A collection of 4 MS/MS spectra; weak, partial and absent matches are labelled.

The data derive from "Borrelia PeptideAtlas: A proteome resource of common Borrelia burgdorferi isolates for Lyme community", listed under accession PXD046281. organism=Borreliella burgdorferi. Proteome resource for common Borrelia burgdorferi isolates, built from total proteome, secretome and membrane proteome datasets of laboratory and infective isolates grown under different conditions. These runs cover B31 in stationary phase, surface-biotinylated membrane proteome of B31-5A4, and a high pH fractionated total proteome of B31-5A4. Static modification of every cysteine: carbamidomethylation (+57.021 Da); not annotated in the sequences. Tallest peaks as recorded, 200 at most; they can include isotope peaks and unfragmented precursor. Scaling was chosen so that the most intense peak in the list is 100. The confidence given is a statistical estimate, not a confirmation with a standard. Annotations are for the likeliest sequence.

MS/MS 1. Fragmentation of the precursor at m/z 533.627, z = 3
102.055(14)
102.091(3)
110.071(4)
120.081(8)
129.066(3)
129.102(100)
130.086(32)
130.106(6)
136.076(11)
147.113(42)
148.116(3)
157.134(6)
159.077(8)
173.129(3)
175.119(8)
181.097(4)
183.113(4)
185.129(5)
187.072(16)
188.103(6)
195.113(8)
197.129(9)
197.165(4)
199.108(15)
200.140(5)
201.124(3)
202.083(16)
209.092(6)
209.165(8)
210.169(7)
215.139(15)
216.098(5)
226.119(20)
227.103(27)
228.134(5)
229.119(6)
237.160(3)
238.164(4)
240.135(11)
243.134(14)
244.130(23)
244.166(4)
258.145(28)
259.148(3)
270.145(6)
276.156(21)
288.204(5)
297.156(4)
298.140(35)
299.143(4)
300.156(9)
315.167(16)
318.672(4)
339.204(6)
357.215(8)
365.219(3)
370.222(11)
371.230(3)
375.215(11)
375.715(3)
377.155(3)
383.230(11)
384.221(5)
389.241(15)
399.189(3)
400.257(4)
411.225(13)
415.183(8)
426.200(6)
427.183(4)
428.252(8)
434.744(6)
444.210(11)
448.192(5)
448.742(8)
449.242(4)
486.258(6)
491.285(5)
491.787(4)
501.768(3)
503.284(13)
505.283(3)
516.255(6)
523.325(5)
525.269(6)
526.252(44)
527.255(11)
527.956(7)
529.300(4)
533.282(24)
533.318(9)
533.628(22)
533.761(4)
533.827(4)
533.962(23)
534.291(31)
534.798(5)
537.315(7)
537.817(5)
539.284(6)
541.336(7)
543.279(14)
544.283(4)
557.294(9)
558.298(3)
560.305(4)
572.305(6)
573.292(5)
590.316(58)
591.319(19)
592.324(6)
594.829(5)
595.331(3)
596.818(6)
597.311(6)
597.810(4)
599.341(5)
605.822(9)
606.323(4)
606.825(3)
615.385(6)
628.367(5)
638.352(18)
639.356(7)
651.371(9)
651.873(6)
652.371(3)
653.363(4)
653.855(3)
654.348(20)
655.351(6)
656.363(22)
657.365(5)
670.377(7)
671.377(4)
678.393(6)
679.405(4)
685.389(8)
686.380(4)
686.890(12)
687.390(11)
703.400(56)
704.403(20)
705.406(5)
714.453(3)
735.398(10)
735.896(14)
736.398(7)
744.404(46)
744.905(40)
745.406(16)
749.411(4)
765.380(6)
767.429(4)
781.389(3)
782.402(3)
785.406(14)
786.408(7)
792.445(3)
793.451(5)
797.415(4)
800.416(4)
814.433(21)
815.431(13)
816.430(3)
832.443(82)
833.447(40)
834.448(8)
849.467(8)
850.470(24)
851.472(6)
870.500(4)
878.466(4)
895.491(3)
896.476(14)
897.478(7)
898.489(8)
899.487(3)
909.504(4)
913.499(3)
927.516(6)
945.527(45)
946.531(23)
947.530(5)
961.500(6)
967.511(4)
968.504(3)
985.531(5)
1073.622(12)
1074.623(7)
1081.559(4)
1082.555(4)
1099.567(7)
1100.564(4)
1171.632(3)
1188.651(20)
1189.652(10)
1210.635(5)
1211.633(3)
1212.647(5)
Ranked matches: none found

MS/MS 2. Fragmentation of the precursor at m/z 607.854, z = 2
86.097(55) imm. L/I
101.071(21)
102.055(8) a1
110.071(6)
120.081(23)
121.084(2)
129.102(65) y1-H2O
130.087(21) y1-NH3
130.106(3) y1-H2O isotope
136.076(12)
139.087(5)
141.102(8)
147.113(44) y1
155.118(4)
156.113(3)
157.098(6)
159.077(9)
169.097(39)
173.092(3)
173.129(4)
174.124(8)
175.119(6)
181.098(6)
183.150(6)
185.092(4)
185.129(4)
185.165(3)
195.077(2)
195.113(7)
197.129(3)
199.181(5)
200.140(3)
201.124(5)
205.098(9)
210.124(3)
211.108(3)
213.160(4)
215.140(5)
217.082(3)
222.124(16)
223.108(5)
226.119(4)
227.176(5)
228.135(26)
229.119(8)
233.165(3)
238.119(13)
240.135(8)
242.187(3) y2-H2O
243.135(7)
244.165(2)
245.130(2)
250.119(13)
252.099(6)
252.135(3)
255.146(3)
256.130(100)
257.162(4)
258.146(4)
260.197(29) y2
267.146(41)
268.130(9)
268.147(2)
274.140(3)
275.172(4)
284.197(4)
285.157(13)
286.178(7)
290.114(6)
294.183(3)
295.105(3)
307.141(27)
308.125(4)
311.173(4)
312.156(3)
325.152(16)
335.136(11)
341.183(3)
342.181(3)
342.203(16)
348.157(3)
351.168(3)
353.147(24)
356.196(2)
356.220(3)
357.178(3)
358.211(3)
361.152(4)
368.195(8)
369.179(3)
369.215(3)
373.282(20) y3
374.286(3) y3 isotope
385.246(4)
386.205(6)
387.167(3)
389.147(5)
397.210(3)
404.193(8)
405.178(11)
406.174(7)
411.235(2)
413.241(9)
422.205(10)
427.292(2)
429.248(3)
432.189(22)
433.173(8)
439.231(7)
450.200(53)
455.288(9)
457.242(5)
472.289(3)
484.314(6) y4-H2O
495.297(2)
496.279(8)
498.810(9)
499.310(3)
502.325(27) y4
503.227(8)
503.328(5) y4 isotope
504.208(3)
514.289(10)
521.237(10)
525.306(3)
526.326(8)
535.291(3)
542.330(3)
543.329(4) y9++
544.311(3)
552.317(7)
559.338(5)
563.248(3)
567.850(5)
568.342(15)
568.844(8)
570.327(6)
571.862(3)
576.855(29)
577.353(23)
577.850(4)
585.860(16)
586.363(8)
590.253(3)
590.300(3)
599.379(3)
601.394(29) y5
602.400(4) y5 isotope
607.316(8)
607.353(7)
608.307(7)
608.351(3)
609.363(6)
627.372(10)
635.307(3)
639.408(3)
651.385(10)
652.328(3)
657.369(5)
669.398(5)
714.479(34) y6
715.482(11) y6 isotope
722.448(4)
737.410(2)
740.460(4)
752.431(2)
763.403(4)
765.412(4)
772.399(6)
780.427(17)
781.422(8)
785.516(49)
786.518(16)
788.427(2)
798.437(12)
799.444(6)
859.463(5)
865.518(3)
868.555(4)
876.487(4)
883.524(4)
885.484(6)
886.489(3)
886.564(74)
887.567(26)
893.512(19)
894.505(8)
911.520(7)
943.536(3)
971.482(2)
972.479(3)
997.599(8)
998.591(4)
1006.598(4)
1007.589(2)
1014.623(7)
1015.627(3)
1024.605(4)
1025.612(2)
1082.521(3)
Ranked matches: {"[Acetyl]-SEIELVEIIK": "strong"}
Molecular formula: C55H95N11O19; Stretches of unproven order: E2-E4

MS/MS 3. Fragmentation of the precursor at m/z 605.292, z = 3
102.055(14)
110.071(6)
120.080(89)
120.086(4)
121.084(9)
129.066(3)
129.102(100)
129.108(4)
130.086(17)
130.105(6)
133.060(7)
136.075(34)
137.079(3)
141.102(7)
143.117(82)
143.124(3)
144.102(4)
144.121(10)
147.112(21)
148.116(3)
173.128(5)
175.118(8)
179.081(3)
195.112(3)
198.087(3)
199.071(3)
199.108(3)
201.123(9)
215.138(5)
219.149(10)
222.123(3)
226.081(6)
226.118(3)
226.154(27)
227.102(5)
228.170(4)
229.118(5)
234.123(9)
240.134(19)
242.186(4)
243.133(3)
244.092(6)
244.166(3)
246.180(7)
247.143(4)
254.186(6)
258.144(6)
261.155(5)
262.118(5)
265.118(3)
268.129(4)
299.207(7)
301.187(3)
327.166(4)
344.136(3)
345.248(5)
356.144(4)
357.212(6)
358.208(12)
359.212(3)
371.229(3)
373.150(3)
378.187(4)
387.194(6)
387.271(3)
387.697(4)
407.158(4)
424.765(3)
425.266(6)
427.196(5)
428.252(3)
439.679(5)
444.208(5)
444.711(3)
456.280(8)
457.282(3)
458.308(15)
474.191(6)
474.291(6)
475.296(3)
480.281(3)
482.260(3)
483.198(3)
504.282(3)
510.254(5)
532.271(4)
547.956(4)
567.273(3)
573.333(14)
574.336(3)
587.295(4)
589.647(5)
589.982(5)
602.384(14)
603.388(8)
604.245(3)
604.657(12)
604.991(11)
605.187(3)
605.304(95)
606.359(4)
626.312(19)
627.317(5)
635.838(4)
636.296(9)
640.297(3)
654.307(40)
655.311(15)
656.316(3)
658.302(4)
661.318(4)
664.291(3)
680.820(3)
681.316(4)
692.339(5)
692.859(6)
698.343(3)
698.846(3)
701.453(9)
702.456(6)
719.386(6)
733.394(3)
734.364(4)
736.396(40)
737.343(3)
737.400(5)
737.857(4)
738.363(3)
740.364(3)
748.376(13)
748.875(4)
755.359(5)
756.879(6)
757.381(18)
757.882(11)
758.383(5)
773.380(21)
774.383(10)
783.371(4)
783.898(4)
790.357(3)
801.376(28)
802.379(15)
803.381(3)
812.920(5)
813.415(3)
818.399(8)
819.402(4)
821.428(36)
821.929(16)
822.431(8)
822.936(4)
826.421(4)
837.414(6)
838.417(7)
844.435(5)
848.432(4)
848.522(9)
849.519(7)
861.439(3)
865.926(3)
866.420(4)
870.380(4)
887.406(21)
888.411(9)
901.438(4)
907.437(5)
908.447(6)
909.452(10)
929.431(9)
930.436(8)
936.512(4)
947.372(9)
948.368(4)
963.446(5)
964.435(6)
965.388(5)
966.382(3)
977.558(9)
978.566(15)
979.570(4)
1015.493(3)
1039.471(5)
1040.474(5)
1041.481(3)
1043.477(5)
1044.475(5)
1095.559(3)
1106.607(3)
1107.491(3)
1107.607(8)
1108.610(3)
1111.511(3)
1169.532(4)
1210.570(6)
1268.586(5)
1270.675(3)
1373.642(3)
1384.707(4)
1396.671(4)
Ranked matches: unassigned

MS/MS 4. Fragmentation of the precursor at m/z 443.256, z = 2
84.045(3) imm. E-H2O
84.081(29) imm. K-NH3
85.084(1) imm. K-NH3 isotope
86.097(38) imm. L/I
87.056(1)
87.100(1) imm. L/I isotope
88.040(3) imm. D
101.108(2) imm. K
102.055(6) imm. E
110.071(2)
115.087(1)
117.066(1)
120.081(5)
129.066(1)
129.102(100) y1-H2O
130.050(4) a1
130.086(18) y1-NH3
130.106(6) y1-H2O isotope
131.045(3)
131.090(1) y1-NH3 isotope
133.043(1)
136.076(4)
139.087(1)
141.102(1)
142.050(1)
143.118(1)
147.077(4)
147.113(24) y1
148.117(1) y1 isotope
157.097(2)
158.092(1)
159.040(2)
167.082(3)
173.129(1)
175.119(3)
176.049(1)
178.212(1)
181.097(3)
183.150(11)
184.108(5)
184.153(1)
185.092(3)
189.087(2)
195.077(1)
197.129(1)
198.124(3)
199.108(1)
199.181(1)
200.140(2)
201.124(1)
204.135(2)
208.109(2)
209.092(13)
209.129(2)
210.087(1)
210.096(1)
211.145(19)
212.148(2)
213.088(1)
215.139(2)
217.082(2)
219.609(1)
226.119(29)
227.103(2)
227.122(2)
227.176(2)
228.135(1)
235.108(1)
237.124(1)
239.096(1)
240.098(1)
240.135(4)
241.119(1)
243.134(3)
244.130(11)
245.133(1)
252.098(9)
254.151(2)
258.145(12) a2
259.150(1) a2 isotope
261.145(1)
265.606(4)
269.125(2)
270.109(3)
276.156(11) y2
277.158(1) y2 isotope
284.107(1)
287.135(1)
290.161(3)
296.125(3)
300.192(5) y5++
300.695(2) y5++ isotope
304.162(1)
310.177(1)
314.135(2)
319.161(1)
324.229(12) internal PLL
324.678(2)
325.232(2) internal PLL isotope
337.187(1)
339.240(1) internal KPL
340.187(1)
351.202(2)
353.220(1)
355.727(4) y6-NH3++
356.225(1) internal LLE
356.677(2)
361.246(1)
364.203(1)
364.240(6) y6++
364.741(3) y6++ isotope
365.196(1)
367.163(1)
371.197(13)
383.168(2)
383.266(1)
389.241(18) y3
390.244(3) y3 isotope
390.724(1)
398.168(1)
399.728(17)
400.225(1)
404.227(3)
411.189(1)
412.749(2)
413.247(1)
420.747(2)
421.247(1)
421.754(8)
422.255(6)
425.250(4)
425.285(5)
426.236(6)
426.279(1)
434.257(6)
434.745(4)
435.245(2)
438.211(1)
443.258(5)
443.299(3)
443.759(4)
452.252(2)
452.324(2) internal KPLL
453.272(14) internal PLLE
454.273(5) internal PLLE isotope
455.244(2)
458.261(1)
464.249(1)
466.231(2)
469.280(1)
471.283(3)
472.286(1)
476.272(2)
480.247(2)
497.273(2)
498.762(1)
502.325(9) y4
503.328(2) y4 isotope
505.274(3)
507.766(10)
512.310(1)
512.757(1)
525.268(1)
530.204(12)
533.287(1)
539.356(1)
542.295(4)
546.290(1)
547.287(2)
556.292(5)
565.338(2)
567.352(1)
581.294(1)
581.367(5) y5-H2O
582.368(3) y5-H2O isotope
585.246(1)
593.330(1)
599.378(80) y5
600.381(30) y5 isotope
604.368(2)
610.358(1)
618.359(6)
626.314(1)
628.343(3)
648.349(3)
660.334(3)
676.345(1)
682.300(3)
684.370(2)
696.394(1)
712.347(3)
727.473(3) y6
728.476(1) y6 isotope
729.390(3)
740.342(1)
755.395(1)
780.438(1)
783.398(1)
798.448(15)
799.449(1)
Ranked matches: {"[Acetyl]-DKPLLEK at M+1": "strong"}
Molecular formula: C40H69N9O13; Stretches of unproven order: none